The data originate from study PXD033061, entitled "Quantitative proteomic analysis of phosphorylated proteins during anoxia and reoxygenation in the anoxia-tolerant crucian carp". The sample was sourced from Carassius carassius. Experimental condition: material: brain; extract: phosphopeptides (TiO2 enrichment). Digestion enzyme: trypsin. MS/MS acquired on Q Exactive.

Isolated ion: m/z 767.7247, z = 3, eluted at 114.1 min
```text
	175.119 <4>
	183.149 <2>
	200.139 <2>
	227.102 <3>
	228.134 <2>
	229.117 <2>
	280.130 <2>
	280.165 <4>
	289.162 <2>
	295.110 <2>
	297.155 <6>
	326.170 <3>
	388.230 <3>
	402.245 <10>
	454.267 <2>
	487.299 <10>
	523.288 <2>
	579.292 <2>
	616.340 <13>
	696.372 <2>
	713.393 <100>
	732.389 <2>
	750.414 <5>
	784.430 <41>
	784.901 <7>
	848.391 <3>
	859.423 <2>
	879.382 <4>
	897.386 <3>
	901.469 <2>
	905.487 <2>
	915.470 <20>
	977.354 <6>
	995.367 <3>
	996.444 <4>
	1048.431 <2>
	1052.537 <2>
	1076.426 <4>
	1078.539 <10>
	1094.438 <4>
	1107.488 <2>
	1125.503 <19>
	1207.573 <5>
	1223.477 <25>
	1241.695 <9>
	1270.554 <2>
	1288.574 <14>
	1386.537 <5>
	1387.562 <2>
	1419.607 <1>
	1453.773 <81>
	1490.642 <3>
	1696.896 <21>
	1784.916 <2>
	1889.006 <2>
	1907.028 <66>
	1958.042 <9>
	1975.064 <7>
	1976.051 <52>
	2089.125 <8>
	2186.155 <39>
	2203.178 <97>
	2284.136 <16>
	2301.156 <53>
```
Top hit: NLS[+79.9663]PIKDPDRLLQDVDINR
Posterior probability: 0.99
Runners-up: none found
Modified residues: phosphorylation on S3
Monoisotopic mass: 2300.1526 Da
Explained intensity: 42%
Cleavages seen: 12 of 18
Precursor neutral mass: 2300.152 Da
Residues whose order the peaks leave open: N1-L2, P8-D9, R10-L12, Q13-D14, V15-D16
What each peak is: y1 175.12 | a2 200.14 | b2 228.13 | y2 289.16 | b3-H3PO4 297.16 | y3 402.25 | internal PIKD 454.27 | y5 616.34 | b7-H3PO4 750.41 | y13++ 784.90 | b7 848.39 | y7 859.42 | b16-H3PO4++ 901.47 | y15++ 905.49 | y10 1241.70 | y12 1453.77 | y14 1696.90 | y16-H2O 1889.01 | y16 1907.03 | y17-H3PO4 1976.05 | y18-H3PO4 2089.13 | parent 2301.16